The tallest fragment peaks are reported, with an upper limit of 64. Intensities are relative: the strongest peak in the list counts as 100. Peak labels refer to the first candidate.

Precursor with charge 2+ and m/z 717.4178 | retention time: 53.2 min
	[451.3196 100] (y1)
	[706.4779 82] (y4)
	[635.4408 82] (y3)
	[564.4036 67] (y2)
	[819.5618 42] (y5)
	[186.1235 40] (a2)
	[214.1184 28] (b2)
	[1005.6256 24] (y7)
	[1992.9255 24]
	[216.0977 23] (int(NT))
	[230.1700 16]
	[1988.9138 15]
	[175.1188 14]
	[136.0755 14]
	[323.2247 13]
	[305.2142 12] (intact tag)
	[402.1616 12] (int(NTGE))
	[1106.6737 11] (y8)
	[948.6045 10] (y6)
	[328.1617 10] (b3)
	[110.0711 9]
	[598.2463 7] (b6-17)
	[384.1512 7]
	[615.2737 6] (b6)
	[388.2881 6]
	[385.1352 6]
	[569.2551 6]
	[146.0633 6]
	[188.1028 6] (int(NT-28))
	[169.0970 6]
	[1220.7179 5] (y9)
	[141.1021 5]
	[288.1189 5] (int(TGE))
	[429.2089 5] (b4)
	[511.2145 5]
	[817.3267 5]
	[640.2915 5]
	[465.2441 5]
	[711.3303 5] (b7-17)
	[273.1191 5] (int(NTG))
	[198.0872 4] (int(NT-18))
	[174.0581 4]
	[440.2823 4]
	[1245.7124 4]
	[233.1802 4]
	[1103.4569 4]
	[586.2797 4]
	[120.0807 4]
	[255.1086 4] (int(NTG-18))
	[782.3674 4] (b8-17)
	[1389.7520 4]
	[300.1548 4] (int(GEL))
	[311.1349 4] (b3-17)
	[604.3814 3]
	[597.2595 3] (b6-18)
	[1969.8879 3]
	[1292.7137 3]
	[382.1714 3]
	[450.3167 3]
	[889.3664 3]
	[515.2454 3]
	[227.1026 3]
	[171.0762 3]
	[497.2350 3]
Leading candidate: NVNTGELAAIK[TMTpro]
Confidence in the match: 99%
Elemental formula: C56[13C]7H109N15[15N]2O20; Calculated mass: 1432.8210 Da; Error: +0.0 ppm; Share of listed intensity explained: 72%; Backbone bonds with an ion: 9 of 10

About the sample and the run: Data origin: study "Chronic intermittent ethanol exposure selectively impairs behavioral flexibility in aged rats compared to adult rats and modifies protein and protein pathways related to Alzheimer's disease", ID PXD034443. Organism(s): Rattus norvegicus. Proteolytic enzyme: trypsin. Data acquired on Q Exactive HF.